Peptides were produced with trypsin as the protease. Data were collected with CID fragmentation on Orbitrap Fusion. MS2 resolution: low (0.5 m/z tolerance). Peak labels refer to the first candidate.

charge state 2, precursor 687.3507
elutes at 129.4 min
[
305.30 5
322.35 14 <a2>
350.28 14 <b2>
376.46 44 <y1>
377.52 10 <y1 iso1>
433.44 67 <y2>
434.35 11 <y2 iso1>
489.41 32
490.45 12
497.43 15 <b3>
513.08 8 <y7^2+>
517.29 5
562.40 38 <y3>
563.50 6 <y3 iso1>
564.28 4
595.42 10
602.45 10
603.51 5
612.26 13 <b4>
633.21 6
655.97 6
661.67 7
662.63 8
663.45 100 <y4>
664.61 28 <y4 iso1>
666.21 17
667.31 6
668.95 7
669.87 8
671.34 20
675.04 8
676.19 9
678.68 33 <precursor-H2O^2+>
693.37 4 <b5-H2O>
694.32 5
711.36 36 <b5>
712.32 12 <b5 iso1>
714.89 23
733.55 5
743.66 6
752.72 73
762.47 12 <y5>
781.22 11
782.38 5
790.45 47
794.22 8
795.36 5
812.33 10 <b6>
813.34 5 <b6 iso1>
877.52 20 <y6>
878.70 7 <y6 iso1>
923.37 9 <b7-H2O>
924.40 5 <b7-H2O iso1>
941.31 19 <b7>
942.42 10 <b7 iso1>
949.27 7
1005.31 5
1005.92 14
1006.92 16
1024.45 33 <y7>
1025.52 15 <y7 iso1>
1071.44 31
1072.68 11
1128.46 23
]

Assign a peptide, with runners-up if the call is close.
WYFDVTEGK[TMT6plex]
Confidence: almost certain